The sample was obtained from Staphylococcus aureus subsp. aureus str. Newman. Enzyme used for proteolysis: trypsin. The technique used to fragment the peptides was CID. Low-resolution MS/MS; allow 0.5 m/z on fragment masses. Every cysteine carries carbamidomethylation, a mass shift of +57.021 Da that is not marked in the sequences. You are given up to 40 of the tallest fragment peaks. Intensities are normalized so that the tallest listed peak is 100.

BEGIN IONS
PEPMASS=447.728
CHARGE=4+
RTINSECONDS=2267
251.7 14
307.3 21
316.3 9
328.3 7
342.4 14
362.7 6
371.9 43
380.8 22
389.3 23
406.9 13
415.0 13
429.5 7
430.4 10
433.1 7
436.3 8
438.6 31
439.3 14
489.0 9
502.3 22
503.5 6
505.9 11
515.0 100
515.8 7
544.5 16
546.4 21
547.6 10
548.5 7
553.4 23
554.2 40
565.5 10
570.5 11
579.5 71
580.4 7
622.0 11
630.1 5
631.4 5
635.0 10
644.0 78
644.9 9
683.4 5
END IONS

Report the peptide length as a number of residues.
The peptide has 14 residues.

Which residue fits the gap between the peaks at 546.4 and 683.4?
The interval measures 137.0 and matches histidine (H), residue mass 137.1.

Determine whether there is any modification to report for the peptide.
No modifications to list.

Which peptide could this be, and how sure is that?
RELFHETDEEINKK
Match probability: 99%
Next best: none

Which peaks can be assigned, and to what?
251.7: y4++ | 316.3: y5++ | 342.4: b5++ | 389.3: y3 | 406.9: b6++ | 415.0: y10+++ | 438.6: y7++ | 489.0: y8++ | 502.3: y4 | 503.5: y4 isotope | 515.0: b8++ | 546.4: b4 | 553.4: y9++ | 570.5: b9-H2O++ | 579.5: b9++ | 622.0: y10++ | 631.4: y5 | 635.0: b10-H2O++ | 644.0: b10++ | 683.4: b5

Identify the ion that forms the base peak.
m/z 515.0 is assigned as b8++, that is, the first 8 residues (RELFHETD), charge 2+.